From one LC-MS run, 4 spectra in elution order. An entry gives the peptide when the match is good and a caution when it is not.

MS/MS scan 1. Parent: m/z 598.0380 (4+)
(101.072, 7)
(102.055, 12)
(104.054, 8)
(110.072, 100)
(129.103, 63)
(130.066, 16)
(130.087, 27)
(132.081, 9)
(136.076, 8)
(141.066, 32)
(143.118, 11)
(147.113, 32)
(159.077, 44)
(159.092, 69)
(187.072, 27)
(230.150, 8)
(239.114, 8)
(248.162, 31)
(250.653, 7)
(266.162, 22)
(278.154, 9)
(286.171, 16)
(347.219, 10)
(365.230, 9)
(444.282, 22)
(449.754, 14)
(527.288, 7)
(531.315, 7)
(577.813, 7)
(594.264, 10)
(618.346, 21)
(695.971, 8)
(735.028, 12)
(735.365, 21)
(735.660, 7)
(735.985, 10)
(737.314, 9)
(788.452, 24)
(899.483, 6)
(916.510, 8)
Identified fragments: 147.113 [y1] | 248.162 [y2] | 444.282 [y4] | 531.315 [y5] | 618.346 [y6] | 788.452 [y8] | 916.510 [y9] | 527.288 [y10++] | 577.813 [y11++] | 266.162 [b2] | 365.230 [b3] | 737.314 [b10++] | 129.103 [y1-H2O] | 130.087 [y1-NH3] | 230.150 [y2-H2O] | 899.483 [y9-NH3] | 449.754 [y9-H2O++] | 347.219 [b3-H2O] | 239.114 [internal TH] | 101.072 [immonium Q] | 102.055 [immonium E] | 110.072 [immonium H] | 136.076 [immonium Y]
Candidate peptides:
#1 HKVYAC[+305.0682]EVTHQGLSSPVTK - 35%
#2 anything else - 65%

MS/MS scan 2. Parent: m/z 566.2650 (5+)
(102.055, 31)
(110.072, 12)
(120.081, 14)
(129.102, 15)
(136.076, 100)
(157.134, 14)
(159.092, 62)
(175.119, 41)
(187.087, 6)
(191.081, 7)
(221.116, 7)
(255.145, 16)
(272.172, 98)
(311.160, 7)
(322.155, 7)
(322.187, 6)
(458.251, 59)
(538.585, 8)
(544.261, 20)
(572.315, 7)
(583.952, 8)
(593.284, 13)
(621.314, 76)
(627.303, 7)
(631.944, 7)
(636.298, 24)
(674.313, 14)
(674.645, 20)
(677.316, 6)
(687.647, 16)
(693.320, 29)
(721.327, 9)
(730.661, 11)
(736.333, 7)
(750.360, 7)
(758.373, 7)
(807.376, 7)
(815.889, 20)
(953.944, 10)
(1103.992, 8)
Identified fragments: 175.119 [y1] | 272.172 [y2] | 458.251 [y3] | 621.314 [y4] | 311.160 [y4++] | 750.360 [y5] | 807.376 [y6] | 758.373 [b13++] | 815.889 [b14++] | 544.261 [b14+++] | 593.284 [b15+++] | 953.944 [b16++] | 636.298 [b16+++] | 674.313 [b17+++] | 693.320 [b18+++] | 1103.992 [b19++] | 736.333 [b19+++] | 255.145 [y2-NH3] | 221.116 [y3-NH3++] | 322.187 [internal AIH] | 102.055 [immonium E] | 110.072 [immonium H] | 120.081 [immonium F] | 136.076 [immonium Y] | 159.092 [immonium W] | 674.645 [b17+++ 13C]
Candidate peptides:
#1 KAECRAIHCP[+15.9949]RPHDFENGEYWPR - 10%
#2 KAECRAIHCPRP[+15.9949]HDFENGEYWPR - 10%
#3 KAECRAIH[+15.9949]CPRPHDFENGEYWPR - 5%
#4 KAECRAIHCPRPH[+15.9949]DFENGEYWPR - 5%
#5 anything else - 70%
The fragments leave the site open.

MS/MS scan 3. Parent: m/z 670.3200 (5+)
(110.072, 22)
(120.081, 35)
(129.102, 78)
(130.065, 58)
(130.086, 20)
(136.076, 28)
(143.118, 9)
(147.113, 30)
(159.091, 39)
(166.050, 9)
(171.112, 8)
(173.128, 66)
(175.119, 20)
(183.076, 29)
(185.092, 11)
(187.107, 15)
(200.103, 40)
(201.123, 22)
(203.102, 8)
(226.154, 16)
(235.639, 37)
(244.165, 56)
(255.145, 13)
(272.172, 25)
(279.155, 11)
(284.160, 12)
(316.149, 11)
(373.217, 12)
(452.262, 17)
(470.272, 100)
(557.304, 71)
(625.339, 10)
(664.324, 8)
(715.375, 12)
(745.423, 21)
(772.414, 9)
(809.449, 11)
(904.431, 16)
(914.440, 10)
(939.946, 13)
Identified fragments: 175.119 [y1] | 272.172 [y2] | 373.217 [y3] | 470.272 [y4] | 235.639 [y4++] | 557.304 [y5] | 279.155 [y5++] | 914.440 [y8] | 201.123 [b2] | 316.149 [b3] | 255.145 [y2-NH3] | 452.262 [y4-H2O] | 173.128 [a2] | 143.118 [internal VA-CO] | 171.112 [internal VA] | 185.092 [internal SP] | 200.103 [internal AQ] | 203.102 [internal TT] | 226.154 [internal PK] | 110.072 [immonium H] | 136.076 [immonium Y] | 159.091 [immonium W]
Candidate peptides:
#1 SIDVACHPGYALPKAQTTVTCM[+15.9949]ENGWSPTPR as its M+1 isotope - 55%
#2 SIDVACHP[+15.9949]GYALPKAQTTVTCMENGWSPTPR as its M+1 isotope - 25%
#3 anything else - 20%
The fragments leave the site open.

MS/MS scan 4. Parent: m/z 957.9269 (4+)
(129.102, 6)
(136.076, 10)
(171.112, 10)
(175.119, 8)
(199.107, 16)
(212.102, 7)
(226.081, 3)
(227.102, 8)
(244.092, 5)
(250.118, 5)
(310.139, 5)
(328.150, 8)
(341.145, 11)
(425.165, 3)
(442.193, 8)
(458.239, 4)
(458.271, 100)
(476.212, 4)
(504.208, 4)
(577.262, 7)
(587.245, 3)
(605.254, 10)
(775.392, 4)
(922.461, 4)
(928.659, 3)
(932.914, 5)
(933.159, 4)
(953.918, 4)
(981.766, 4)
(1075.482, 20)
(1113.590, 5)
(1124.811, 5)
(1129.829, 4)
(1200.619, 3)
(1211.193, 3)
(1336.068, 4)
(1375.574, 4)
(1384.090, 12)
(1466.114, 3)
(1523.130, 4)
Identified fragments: 175.119 [y1] | 458.271 [y4] | 775.392 [y7] | 922.461 [y8] | 1336.068 [y23++] | 1075.482 [y29+++] | 1129.829 [y30+++] | 199.107 [b2] | 328.150 [b3] | 442.193 [b4] | 605.254 [b5] | 310.139 [b3-H2O] | 425.165 [b4-NH3] | 587.245 [b5-H2O] | 171.112 [a2] | 577.262 [a5] | 212.102 [internal PN] | 226.081 [internal EN-H2O] | 227.102 [internal PE] | 244.092 [internal EN] | 341.145 [internal PEN] | 504.208 [internal PENY] | 136.076 [immonium Y]
Candidate peptides:
#1 TPENYPNAGLTM[+15.9949]NYCRNPDAD[-18.0106]KGPWCFTTDPSVR - 15%
#2 TPENYPNAGLTM[+15.9949]NYCRNPD[-18.0106]ADKGPWCFTTDPSVR - 15%
#3 anything else - 70%
The fragments leave the site open.

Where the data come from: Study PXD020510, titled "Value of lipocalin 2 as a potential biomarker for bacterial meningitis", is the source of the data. Origin (species): Homo sapiens. CSF (50 uL) digested with heat-stable immobilized trypsin (SMART digest), desalted on SOLAu plates; label-free nanoUHPLC-MS/MS on Q Exactive HF, 60 min gradient, top-12 HCD DDA; pooled QC injected every 10 samples. Sample conditions: material: cerebrospinal fluid. The proteins underwent trypsin digestion. Acquired on Q Exactive HF.